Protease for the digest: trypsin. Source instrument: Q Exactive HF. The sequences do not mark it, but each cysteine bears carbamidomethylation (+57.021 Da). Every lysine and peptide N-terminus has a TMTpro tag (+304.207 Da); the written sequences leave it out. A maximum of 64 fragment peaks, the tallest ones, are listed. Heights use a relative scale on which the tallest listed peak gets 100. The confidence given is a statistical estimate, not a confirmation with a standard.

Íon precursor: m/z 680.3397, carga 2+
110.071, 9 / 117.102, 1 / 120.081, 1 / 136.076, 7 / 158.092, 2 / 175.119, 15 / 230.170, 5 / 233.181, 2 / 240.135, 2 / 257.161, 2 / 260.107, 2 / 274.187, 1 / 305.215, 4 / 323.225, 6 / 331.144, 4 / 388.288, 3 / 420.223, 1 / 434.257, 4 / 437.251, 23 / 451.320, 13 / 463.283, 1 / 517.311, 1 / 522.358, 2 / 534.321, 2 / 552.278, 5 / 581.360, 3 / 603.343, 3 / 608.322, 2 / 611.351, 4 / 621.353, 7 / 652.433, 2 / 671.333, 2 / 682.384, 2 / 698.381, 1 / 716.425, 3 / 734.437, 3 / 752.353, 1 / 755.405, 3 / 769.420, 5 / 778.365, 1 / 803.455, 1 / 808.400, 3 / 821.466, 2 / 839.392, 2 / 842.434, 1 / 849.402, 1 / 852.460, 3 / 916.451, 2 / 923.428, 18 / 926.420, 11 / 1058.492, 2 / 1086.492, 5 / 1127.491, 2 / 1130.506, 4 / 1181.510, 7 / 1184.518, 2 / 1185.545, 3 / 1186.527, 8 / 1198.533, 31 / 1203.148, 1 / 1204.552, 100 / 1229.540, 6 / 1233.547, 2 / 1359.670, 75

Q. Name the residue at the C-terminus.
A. The residue is arginine (R).

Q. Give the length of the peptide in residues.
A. It has 9 residues.

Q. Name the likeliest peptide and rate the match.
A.
1) ESSAEDYVR [firm, 99%]

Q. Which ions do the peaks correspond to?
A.
136.076	immonium Y
158.092	y1-NH3
175.119	y1
257.161	y2-NH3
274.187	y2
305.215	whole tag
420.223	y3-NH3
434.257	b1
437.251	y3
552.278	y4
608.322	b3
671.333	prec-H2O 2+
752.353	y6
808.400	b5
839.392	y7
923.428	b6
926.420	y8
1058.492	a7
1086.492	b7
1359.670	prec

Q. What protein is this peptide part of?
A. Glutamate receptor ionotropic, NMDA 3A (Grin3a, Q9R1M7), residues 799 to 807.